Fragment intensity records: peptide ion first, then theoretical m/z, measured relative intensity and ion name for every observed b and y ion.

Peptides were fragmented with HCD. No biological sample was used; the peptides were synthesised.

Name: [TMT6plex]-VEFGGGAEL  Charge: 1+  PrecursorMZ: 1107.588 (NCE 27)
329.239	39	b1
458.281	72	b2
503.246	3	y6
605.350	56	b3
650.314	7	y7
662.371	34	b4
719.393	27	b5
776.414	34	b6
779.357	8	y8
847.451	63	b7
976.494	100	b8

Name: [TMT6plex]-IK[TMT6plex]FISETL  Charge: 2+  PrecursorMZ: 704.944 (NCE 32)
132.102	3	y1
233.150	14	y2
343.254	12	b1
449.224	1	y4
480.836	53	b4^2
524.352	28	b5^2
588.873	100	b6^2
639.397	85	b7^2
700.512	5	b2
847.581	4	b3
960.665	5	b4
1047.697	2	b5
1066.635	9	y7
1176.739	5	b6

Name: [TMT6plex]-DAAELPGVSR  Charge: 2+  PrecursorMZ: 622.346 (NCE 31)
175.119	34	y1
262.151	6	y2
345.197	38	b1
361.219	1	y3
416.234	17	b2
418.241	3	y4
487.271	20	b3
515.294	33	y5
616.314	100	b4
628.378	49	y6
729.398	80	b5
757.420	10	y7
826.451	2	b6
828.457	15	y8
883.472	24	b7
899.495	45	y9
982.541	10	b8
1069.573	9	b9

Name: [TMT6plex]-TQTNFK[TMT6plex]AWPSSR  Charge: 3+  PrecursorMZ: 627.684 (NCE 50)
175.119	100	y1
262.151	20	y2
331.218	57	b1
349.183	9	y3
446.236	73	y4
459.276	53	b2
560.324	32	b3
589.850	28	b6^2
604.343	2	y8^2
625.369	5	b7^2
632.315	22	y5
674.367	57	b4
703.352	25	y6
821.435	27	b5
1060.610	3	y7

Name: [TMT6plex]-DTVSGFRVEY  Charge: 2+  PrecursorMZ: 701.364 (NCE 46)
182.081	14	y1
345.197	72	b1
446.245	86	b2
496.772	9	b7^2
545.313	45	b3
566.293	6	y4
632.345	54	b4
689.367	100	b5
770.383	6	y6
836.435	26	b6
857.415	8	y7
956.484	6	y8
1057.531	28	y9

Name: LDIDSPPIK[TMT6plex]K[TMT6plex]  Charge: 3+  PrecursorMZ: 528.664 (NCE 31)
229.118	23	b2
342.202	2	b3
367.270	3	y2^2
376.276	7	y1
423.812	3	y3^2
457.229	3	b4
472.339	39	y4^2
520.865	100	y5^2
544.261	3	b5
564.381	64	y6^2
621.895	55	y7^2
678.437	23	y8^2
735.950	15	y9^2
943.670	3	y4

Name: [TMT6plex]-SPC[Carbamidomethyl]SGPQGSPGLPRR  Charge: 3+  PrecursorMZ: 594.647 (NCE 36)
175.119	34	y1
214.640	8	y3^2
271.182	2	y4^2
317.202	27	b1
348.219	34	y6^2
391.735	6	y7^2
420.246	8	y8^2
428.273	10	y3
532.802	14	y10^2
561.312	9	y11^2
574.286	18	b3
598.378	6	y5
604.828	6	y12^2
661.318	24	b4
684.844	4	y13^2
695.431	34	y6
718.339	100	b5
733.370	38	y14^2
782.463	7	y7
804.412	21	b14^2
815.392	4	b6
839.485	19	y8
943.451	8	b7
967.543	5	y9
1000.472	8	b8
1064.596	3	y10
1087.504	13	b9
1241.578	2	b11
1354.662	2	b12

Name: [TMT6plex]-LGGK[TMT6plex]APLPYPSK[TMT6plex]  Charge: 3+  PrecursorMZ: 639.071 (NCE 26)
280.684	4	y3^2
343.254	6	b1
376.276	2	y1
407.781	3	b4^2
410.742	7	y5^2
443.300	17	b5^2
463.308	2	y2
491.826	3	b6^2
515.810	2	y7^2
548.368	100	b7^2
560.361	31	y3
596.895	3	b8^2
678.426	35	b9^2
723.424	4	y4
758.469	1	y10^2
786.979	8	y11^2
820.477	28	y5
885.592	2	b5
1030.613	4	y7
1095.729	3	b7

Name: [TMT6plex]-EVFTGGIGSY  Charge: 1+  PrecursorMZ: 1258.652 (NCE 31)
182.081	2	y1
269.113	1	y2
326.135	2	y3
359.213	57	b1
458.281	69	b2
553.262	1	y6
605.350	73	b3
654.309	2	y7
706.397	50	b4
763.419	33	b5
801.378	2	y8
820.440	100	b6
933.524	50	b7
990.546	26	b8
1077.578	18	b9

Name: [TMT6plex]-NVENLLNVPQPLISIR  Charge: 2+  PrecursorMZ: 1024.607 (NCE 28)
175.119	13	y1
344.213	17	b1
375.235	15	y3
443.282	23	b2
572.324	24	b3
686.367	19	b4
698.456	19	y6
799.451	29	b5
912.535	30	b6
923.567	100	y8
1022.636	21	y9
1026.578	34	b7
1125.646	84	b8
1136.679	30	y10
1249.763	25	y11
1350.758	15	b10
1362.847	9	y12
1476.890	11	y13
1605.932	7	y14

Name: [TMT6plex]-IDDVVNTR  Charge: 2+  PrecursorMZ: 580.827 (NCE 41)
175.119	36	y1
276.167	10	y2
343.254	11	b1
390.210	6	y3
458.281	21	b2
489.278	8	y4
573.308	100	b3
588.346	65	y5
672.377	51	b4
703.373	30	y6
771.445	20	b5
818.400	15	y7
885.488	10	b6

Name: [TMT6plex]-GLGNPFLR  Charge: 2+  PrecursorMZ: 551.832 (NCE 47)
175.119	46	y1
287.192	12	b1
288.203	6	y2
400.276	9	b2
457.297	20	b3
532.324	10	y4
571.340	100	b4
646.367	2	y5
668.393	5	b5
703.389	2	y6
815.461	4	b6
816.473	3	y7